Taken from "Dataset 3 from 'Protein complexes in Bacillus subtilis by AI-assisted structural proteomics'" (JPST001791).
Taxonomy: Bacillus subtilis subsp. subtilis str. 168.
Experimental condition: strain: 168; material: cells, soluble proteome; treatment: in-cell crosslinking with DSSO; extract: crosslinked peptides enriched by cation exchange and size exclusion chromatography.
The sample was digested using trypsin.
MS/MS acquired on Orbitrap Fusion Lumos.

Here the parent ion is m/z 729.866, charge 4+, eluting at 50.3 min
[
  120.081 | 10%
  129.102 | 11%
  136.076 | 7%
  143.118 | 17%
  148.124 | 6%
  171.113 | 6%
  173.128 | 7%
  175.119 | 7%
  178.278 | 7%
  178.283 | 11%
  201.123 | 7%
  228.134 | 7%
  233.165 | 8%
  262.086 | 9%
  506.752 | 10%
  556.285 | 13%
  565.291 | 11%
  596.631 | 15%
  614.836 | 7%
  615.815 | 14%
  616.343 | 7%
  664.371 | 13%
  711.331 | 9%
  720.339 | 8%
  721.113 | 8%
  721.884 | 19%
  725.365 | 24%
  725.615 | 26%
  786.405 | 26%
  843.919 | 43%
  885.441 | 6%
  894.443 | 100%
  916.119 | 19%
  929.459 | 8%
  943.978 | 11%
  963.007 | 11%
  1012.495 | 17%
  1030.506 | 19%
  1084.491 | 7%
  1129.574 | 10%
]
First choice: GLGIEKDDTTVTDEDVQNELKALQER
Conf.: fairly high, 90%
Alternatives: none
Mods: none
Monoisotopic mass: 2915.4360 Da
Protein: Trigger factor (tig, P80698)
Taxon: Bacillus subtilis
Measured neutral mass: 2915.435 Da
Annotated peaks: a2 (143.12), b2 (171.11), internal TV-CO (173.13), y1 (175.12), internal TV (201.12), b3 (228.13), b10-H2O++ (506.75), b11-H2O++ (556.29), b11++ (565.29), y15+++ (596.63), y10++ (614.84), b12++ (615.82), y5 (616.34), y11++ (664.37), y12++ (721.88), p-H2O++++ (725.37), p-NH3++++ (725.62), y13++ (786.41), y14++ (843.92), y15-H2O++ (885.44), y15++ (894.44), y24+++ (916.12), b9 (929.46), y16++ (943.98), b10-H2O (1012.50), b10 (1030.51), b11 (1129.57)